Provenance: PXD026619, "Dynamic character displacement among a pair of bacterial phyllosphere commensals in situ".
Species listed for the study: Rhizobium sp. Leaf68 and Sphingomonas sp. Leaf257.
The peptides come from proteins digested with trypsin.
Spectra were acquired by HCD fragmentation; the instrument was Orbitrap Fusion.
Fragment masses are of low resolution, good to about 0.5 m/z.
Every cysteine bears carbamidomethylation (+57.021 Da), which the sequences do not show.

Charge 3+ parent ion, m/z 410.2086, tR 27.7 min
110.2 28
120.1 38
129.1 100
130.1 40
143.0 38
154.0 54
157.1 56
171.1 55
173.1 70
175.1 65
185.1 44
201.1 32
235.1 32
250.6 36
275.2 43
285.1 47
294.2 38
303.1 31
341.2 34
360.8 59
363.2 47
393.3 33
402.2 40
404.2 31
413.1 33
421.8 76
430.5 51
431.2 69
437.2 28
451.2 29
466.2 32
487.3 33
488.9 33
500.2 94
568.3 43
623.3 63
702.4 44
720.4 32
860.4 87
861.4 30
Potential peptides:
- VGVIGTSDHGMR, probability 0.99
PTMs: none
Theoretical neutral mass: 1227.6030 Da
Matched intensity: 41%
Cleavages seen: 8 of 11
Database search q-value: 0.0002
Measured neutral mass: 1227.604 Da
Residues the ladder does not order: V1-G2, S7-D8, G10-M11
Labelled peaks: imm(H) at 110.2; a2 at 129.1; b2 at 157.1; y1 at 175.1; y6^3 at 235.1; y3 at 363.2; y7^2 at 402.2; parent-H2O^3 at 404.2; y8^2 at 431.2; y9^2 at 487.3; y4 at 500.2; y6 at 702.4; y8 at 860.4; y8+i at 861.4